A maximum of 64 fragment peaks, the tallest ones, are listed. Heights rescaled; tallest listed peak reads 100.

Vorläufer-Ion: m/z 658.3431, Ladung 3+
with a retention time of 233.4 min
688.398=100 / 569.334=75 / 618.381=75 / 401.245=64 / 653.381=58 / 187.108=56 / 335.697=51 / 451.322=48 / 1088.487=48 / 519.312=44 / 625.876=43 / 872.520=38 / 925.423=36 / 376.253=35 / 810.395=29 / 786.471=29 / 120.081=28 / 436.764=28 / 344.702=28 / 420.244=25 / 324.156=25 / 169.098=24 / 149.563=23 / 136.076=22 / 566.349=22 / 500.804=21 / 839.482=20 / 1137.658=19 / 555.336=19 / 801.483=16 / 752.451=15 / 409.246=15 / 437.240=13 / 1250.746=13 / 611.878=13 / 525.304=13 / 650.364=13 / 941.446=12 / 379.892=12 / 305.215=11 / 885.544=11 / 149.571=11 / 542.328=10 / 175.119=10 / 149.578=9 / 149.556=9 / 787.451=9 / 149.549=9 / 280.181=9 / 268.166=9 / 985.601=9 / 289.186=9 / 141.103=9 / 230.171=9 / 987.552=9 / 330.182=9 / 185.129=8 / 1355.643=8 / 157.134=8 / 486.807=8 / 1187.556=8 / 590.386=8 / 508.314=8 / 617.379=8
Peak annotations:
Imm-F	120.081
Imm-Y	136.076
y1	175.119
internal VPA	268.166
intact tag	305.215
b1	420.244
b2	519.312
a3	590.386
b3	618.381
y5	650.364
b5	786.471
y6	810.395
b6	885.544
y7	925.423
y8	1088.487
y9	1187.556
y11	1355.643
Candidate sequences:
1) (+304.21)-DVVPAVYDC(+57.02)TLNFR - 0.99
Modified residues: a TMTpro tag on the N-terminus and carbamidomethylation on C9
Error: +1.3 ppm
Share of listed intensity explained: 28%
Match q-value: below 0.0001
Source protein: 1-acyl-sn-glycerol-3-phosphate acyltransferase delta (Agpat4, Q8K4X7)
Measured neutral mass: 1972.007 Da
Order not fixed by the main ion series: P4-A5, T10-F13
Another precursor seems to contribute: (+304.21)-APSQLALFSVSDK(+304.21) (3+, m/z 657.72): y1 451.322, y2 566.349, y3 653.381, b4 688.398, y4 752.451, b5 801.483, y5 839.482, b6 872.520, b7 985.601

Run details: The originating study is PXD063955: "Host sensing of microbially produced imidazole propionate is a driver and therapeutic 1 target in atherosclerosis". Origin (species): Mus musculus. Digestion protease: trypsin. These are HCD spectra acquired on Orbitrap Fusion.